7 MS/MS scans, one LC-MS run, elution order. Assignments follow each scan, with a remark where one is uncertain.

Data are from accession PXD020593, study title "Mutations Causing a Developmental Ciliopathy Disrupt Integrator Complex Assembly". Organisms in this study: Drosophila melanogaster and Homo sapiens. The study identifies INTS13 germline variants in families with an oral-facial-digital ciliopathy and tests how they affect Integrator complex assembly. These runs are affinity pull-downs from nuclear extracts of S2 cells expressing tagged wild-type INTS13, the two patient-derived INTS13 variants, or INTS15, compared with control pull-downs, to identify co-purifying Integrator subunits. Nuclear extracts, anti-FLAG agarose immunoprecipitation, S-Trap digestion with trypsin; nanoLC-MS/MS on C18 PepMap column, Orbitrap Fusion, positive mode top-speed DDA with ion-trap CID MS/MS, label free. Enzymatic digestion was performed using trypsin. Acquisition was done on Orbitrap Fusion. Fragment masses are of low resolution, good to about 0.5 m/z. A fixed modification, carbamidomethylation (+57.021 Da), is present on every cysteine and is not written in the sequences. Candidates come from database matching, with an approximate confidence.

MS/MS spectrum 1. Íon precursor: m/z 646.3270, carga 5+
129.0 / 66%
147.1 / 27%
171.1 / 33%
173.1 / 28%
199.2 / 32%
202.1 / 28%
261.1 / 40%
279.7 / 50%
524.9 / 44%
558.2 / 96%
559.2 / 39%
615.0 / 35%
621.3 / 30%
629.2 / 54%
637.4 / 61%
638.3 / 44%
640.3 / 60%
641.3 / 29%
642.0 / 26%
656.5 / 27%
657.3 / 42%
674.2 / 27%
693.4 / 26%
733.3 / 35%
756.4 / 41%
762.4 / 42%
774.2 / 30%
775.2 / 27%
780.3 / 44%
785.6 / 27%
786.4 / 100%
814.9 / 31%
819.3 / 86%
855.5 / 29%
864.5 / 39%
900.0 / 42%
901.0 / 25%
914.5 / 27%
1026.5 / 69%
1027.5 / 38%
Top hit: LSSNNSAVVASSAINHHHHHTPGSGVAPTVNK
Match confidence: 0.90
Also possible: nothing close
Elemental formula: C136H215N47O45
Precursor neutral mass: 3226.599 Da
Fragment assignments: 129.0 is y1-H2O, 147.1 is y1, 173.1 is a2, 261.1 is y2, 279.7 is y5++, 558.2 is y5, 559.2 is y5 isotope, 629.2 is y6, 674.2 is b7, 733.3 is y21+++, 762.4 is y22+++, 785.6 is y8, 819.3 is y24+++, 855.5 is y9-NH3 or b9-NH3, 1026.5 is y11, 1027.5 is y11 isotope

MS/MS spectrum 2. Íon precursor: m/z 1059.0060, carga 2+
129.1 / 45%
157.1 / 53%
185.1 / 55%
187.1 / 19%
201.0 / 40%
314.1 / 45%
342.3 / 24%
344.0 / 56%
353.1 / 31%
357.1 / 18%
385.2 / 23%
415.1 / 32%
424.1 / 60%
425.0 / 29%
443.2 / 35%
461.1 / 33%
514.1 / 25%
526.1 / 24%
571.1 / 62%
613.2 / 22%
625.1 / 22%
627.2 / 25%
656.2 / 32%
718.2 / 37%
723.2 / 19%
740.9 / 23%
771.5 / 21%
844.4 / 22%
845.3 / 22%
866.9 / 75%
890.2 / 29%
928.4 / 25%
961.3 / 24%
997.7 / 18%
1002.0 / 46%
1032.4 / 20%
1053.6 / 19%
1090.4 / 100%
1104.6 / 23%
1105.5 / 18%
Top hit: AIEAPMDVTVEQDASVQEGK
Match confidence: 0.90
Also possible: nothing close
Elemental formula: C88H145N23O35S
Precursor neutral mass: 2115.997 Da
Fragment assignments: 129.1 is y1-H2O, 157.1 is a2, 185.1 is b2, 187.1 is y2-NH3, 314.1 is b3, 357.1 is a4, 385.2 is b4, 461.1 is y4, 613.2 is b6, 718.2 is y7, 866.9 is y16++, 928.4 is b9, 961.3 is y9, 1090.4 is y10

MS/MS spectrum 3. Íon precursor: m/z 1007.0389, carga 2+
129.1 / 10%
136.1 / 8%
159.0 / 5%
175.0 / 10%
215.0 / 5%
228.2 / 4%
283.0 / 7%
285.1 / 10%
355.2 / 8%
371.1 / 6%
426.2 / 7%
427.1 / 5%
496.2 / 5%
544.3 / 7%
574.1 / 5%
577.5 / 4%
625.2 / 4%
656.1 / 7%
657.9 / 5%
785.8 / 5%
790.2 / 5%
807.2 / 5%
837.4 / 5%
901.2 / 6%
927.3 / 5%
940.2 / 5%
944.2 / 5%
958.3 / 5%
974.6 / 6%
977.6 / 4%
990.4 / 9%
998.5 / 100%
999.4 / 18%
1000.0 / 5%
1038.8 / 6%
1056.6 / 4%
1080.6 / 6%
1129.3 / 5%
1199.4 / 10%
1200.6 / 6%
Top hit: QRNPYLALVGPMEQQLR
Match confidence: 0.90
Also possible: nothing close
Elemental formula: C88H145N27O25S
Precursor neutral mass: 2012.063 Da
Fragment assignments: 136.1 is imm Y, 175.0 is y1, 285.1 is b2, 371.1 is a3, 496.2 is b4, 544.3 is y4, 656.1 is y5-NH3, 901.2 is y7, 958.3 is y8

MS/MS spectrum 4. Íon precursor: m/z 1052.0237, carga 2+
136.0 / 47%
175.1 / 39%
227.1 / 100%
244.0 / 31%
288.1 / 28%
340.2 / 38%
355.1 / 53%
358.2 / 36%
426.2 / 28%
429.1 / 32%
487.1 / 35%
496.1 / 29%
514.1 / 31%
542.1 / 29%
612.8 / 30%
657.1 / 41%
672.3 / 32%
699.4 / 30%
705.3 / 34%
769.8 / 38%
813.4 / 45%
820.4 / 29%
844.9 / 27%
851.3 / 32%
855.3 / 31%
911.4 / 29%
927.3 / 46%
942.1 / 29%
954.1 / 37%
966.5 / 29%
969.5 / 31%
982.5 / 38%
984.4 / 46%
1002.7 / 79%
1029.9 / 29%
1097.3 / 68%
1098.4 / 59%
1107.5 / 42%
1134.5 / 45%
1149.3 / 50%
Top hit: LIILDEADAM(ox)TNDAQNALR
Match confidence: 0.90
Also possible: nothing close
Elemental formula: C87H147N25O33S
Precursor neutral mass: 2102.033 Da
Fragment assignments: 175.1 is y1, 227.1 is b2, 288.1 is y2, 340.2 is b3, 672.3 is y6, 1002.7 is y9, 1149.3 is y10

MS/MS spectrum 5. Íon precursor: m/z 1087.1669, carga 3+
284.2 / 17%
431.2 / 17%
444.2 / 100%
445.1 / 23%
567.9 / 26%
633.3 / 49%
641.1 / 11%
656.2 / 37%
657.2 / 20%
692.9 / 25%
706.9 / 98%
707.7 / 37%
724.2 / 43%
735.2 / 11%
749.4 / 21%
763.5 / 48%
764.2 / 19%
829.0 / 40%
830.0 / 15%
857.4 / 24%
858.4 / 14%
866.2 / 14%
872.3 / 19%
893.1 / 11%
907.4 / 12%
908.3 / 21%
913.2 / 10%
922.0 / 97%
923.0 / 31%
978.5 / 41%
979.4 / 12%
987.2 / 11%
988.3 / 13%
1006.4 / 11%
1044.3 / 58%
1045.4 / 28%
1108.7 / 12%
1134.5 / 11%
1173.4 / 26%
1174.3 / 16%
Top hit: LSTLGPHYHQMFIMGELMEGDSEPDPTAR
Match confidence: 0.99
Also possible: nothing close
Elemental formula: C141H215N37O46S3
Precursor neutral mass: 3258.479 Da
Fragment assignments: 444.2 is y4, 445.1 is y4 isotope, 567.9 is b10++, 633.3 is b11++, 656.2 is y6, 657.2 is y6 isotope, 706.9 is b12++, 763.5 is b13++, 829.0 is b14++, 857.4 is b15++, 872.3 is y8, 922.0 is b16++, 978.5 is b17++, 987.2 is y9, 988.3 is b9-H2O, 1006.4 is b9, 1044.3 is y10, 1045.4 is y10 isotope, 1108.7 is b19++, 1134.5 is b10, 1173.4 is y11, 1174.3 is y11 isotope

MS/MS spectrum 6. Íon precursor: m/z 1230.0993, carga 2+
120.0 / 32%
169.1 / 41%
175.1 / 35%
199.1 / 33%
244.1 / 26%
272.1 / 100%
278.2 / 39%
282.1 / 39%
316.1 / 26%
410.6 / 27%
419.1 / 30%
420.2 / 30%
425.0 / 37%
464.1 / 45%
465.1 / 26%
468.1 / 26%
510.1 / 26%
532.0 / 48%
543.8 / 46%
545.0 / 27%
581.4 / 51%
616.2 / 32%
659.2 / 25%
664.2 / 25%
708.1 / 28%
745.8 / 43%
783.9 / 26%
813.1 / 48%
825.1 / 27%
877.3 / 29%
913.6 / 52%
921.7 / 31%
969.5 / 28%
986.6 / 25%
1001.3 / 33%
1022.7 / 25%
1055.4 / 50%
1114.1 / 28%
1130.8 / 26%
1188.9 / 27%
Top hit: DGVFIYFEDNAGVIVNNKGEMK
Match confidence: 0.80
Also possible: DGVFLYFEDNAGVIVNNKGEMK (0.10)
Precursor neutral mass: 2458.184 Da
Fragment assignments, assuming the first: 120.0 is imm F, 244.1 is a3, 272.1 is b3, 278.2 is y2, 419.1 is b4, 464.1 is y4

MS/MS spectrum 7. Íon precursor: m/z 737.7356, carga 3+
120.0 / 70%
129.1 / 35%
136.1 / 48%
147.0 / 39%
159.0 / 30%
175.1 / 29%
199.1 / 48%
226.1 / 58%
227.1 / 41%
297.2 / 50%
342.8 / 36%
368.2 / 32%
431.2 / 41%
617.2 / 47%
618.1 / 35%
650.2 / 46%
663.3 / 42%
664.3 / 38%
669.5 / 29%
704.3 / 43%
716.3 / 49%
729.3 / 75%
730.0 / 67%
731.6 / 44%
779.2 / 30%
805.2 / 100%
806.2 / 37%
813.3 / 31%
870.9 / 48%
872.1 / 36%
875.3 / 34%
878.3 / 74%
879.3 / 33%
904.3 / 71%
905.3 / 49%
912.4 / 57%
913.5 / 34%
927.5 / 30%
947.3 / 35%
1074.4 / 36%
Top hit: ILFVDQPVPQAVVTSWGAQR
Match confidence: 0.99
Also possible: nothing close
Elemental formula: C102H159N27O28
Precursor neutral mass: 2210.185 Da
Fragment assignments: 120.0 is imm F, 159.0 is imm W, 175.1 is y1, 199.1 is a2, 431.2 is y4, 617.2 is y5, 650.2 is y12++, 704.3 is y6, 716.3 is b6, 731.6 is prec-H2O+++, 805.2 is y7, 806.2 is y7 isotope, 813.3 is b7, 904.3 is y8, 905.3 is y8 isotope, 912.4 is b8, 913.5 is b8 isotope, 1074.4 is y10